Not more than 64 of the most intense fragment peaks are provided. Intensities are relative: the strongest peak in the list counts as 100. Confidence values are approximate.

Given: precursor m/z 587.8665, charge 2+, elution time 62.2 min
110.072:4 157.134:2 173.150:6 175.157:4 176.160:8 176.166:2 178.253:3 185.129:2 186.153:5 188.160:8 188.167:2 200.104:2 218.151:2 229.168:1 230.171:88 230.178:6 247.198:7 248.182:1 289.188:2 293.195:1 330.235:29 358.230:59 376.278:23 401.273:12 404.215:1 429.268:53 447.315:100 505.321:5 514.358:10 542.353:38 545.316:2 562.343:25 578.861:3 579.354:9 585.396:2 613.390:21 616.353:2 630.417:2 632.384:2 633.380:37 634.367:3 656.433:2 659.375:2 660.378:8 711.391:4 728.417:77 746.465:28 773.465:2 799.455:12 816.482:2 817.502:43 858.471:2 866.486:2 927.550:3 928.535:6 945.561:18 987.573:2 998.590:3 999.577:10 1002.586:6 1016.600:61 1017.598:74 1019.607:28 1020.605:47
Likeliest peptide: (+229.16)-QALADAK(+229.16) (confidence 99%)
Modified residues: a TMT 6/10/11-plex tag on the N-terminus and a TMT 6/10/11-plex tag on K7
Calculated monoisotopic mass: 1173.7123 Da
Error: +5.2 ppm
Intensity explained: 66%
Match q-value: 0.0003
Source protein: Chaperone protein DnaK (dnaK, B8FUN4)
Location: 293-299
Order taken from the database: none
Fragment ions: {"internal-AL-CO": 157.134, "internal-AL": 185.129, "tag ion": 230.171, "a1": 330.235, "b1": 358.230, "y1": 376.278, "a2": 401.273, "b2": 429.268, "y2": 447.315, "a3": 514.358, "b3": 542.353, "y3-NH3": 545.316, "y3": 562.343, "p-H2O^2": 578.861, "p-NH3^2": 579.354, "a4": 585.396, "b4": 613.390, "y4-NH3": 616.353, "y4": 633.380, "b5-NH3": 711.391, "b5": 728.417, "y5": 746.465, "b6": 799.455, "y6": 817.502}

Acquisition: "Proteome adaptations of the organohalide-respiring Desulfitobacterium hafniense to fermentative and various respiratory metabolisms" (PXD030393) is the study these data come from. Biological source: Desulfitobacterium hafniense DCB-2. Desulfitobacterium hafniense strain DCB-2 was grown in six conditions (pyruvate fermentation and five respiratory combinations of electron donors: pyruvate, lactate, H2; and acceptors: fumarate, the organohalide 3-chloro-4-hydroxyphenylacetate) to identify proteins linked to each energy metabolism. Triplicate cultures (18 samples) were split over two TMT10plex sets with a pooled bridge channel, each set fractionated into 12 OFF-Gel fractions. The sample: strain: DCB-2; material: cells; extract: OFF-Gel peptide fraction; fraction: 03. Enzymatic digestion was performed using trypsin. Instrument = Orbitrap Fusion Lumos; fragmentation = HCD.